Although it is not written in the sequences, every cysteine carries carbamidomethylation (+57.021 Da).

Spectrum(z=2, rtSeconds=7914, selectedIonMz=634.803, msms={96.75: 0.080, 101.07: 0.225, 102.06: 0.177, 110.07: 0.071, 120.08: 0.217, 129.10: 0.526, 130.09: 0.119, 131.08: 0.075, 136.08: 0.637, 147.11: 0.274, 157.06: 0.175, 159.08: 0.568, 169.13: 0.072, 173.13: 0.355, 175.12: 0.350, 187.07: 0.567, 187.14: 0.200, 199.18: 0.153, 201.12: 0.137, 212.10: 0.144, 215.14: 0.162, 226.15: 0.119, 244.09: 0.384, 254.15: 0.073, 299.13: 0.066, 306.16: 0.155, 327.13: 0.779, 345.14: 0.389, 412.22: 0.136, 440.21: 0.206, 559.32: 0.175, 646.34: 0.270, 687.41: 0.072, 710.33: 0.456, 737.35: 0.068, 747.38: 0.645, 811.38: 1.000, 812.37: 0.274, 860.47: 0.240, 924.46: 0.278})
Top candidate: DAGTITGM[+15.9949]TVMR, fairly high; or DAGTITGMTVM[+15.9949]R, very low
Mods: oxidation on M8; Formula: C50H89N15O19S2; Cleavages seen: 7 of 11; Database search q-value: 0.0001; Source protein: Endoplasmic reticulum chaperone BIP (TRIADDRAFT_63625, B3RNC0); Residues: 187-198; Residues the ladder does not order: D1-A2, G7-V10
Fragment ions (best match): 159.08 (a2); 173.13 (TV-28 internal); 175.12 (y1); 187.07 (b2); 187.14 (TI-28 internal); 201.12 (TV internal); 215.14 (TI internal); 244.09 (b3); 306.16 (y2); 327.13 (b4-18); 345.14 (b4); 440.21 (b5-18); 710.33 (y6); 747.38 (y7-64); 811.38 (y7); 860.47 (y8-64); 924.46 (y8)

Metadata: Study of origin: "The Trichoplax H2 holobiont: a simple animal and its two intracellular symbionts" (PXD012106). Derived from Trichoplax sp. H2. Sample conditions: material: whole animals. The digesting enzyme was trypsin. Fragment spectra were generated by HCD and measured on Q Exactive.